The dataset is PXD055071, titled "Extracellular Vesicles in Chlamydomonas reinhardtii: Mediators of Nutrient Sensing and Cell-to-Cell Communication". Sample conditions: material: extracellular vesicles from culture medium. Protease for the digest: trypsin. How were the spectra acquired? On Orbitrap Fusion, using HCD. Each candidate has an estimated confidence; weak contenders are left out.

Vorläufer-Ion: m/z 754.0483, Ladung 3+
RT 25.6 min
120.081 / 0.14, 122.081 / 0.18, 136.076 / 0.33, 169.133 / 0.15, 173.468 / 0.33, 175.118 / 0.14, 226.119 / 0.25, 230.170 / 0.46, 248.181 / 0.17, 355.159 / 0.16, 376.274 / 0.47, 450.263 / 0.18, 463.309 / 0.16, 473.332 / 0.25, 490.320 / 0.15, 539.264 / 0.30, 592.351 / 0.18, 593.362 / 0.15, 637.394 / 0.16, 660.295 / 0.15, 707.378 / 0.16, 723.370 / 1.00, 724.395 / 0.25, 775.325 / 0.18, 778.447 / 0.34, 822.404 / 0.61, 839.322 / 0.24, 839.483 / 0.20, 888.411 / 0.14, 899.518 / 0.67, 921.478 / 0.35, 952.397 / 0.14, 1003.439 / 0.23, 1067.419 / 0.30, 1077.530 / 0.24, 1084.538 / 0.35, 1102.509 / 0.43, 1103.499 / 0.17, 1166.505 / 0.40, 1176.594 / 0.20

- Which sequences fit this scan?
  [+229.1629]-FMTNPQEVYVDDESK[+229.1629]
Conf.: 0.99

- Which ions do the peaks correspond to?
  y1 376.274, y2 463.309, y3 592.351, y4 707.378, y5 822.404, y6 921.478, y7 1084.538, b4 723.370, b7 1077.530, b8 1176.594, int. PQE 355.159, immonium F 120.081, immonium Y 136.076, cleaved tag 230.170